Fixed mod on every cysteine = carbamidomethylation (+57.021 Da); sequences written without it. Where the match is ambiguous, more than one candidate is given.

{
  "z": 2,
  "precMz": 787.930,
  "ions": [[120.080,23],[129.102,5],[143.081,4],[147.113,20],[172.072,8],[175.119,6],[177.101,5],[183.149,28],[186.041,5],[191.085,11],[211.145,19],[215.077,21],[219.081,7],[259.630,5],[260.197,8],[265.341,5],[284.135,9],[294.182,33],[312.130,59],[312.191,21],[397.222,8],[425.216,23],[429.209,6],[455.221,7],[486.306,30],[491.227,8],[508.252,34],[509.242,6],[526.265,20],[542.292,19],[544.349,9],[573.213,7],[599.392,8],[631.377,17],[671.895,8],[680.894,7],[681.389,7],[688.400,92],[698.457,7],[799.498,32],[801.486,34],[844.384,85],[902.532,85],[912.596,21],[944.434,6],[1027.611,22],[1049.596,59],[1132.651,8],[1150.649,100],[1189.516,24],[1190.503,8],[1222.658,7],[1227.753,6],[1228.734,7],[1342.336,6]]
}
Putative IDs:
1. [Carbamyl]-GNPLTFTLGSGQVIK (0.90)
PTMs: carbamylation on the N-terminus; Elemental formula: C70H115N19O22; Bond coverage: 11 of 14; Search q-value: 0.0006; Neutral mass: 1573.845 Da
Assignments: 1150.649: y11 | 688.400: y7 | 902.532: y9 | 312.130: b3 | 1049.596: y10 | 508.252: b5-H2O | 801.486: y8 | 294.182: internal PLT-H2O | 183.149: internal PL-CO | 120.080: immonium F | 425.216: b4 | 215.077: b2 | 312.191: internal PLT | 147.113: y1 | 526.265: b5 | 211.145: internal PL | 631.377: y6 | 544.349: y5 | 284.135: a3 | 671.895: y13-H2O++ | 260.197: y2 | 1132.651: y11-H2O | 397.222: a4 | 680.894: y13++ | 509.242: b5-NH3 | 129.102: y1-H2O

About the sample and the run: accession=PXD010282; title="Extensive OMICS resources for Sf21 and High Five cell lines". The study's record names Spodoptera frugiperda and Trichoplusia ni. The sample: strain: High Five; material: cells; extract: tryptic peptides, high pH reversed-phase prefractionated; method: MaxQuant Andromeda peak list, HCD FTMS. The protein sample was treated with trypsin for digestion. Fragment m/z values are singly charged equivalents where a charge could be assigned, and as recorded otherwise.